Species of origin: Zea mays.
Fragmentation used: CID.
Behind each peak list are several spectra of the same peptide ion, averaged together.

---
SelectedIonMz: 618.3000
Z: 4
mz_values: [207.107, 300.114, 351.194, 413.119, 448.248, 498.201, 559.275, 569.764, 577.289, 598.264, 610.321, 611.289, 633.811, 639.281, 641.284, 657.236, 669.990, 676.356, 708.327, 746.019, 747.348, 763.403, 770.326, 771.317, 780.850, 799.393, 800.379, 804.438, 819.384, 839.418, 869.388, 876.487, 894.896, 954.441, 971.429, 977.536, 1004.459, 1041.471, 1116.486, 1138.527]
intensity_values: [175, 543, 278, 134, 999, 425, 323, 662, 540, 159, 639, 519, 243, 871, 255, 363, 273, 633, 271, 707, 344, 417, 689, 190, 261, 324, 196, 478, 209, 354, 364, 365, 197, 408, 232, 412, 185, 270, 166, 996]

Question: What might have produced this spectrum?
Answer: AYLDC[Carbamidomethyl]HLMVTKPSDYVEPFGK
Estimated probability: 0.99

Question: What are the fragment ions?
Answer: 351.19 = y3 | 448.25 = y4 | 577.29 = y5 | 676.36 = y6 | 839.42 = y7 | 954.44 = y8 | 1041.47 = y9 | 1138.53 = y10 | 569.76 = y10 2+ | 633.81 = y11 2+ | 799.39 = y14 2+ | 1004.46 = y17 2+ | 669.99 = y17 3+ | 708.33 = y18 3+ | 746.02 = y19 3+ | 800.38 = y20 3+ | 559.28 = y5-H2O | 207.11 = a2 | 300.11 = internal-PSD | 413.12 = internal-DC[Carbamidomethyl]H